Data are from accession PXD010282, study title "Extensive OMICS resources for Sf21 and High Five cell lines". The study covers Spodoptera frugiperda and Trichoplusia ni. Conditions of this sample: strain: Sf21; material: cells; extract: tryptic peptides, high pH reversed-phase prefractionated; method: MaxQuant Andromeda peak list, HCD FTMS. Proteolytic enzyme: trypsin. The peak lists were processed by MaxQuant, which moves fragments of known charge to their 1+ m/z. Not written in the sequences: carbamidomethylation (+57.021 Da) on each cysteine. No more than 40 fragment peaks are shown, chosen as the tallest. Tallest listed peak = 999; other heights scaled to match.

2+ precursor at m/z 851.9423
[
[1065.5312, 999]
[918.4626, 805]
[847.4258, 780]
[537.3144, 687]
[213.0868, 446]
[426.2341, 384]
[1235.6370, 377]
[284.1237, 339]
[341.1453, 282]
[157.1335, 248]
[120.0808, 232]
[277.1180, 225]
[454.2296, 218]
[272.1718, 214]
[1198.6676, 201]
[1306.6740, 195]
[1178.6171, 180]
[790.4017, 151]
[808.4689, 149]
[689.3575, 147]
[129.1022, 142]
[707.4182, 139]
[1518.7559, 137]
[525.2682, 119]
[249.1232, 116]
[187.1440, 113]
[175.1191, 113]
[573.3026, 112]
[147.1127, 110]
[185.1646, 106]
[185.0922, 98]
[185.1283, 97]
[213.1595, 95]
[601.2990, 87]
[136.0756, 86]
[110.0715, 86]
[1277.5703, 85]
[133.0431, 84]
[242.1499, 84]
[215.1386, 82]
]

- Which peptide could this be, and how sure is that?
    ALPDAGLFAGTGSTTAPR (0.99)

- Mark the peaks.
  {"120.0808": "immonium F", "157.1335": "a2", "175.1191": "y1", "185.0922": "int. PD-CO", "185.1283": "b2", "213.0868": "int. PD", "242.1499": "int. AGL", "272.1718": "y2", "284.1237": "int. PDA", "341.1453": "int. PDAG", "454.2296": "int. PDAGL", "525.2682": "b6", "601.2990": "int. PDAGLF", "689.3575": "y7", "790.4017": "y8", "847.4258": "y9", "918.4626": "y10", "1065.5312": "y11", "1178.6171": "y12", "1235.6370": "y13", "1306.6740": "y14", "1518.7559": "y16"}

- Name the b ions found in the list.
  b2 and b6.

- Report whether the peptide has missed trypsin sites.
  No.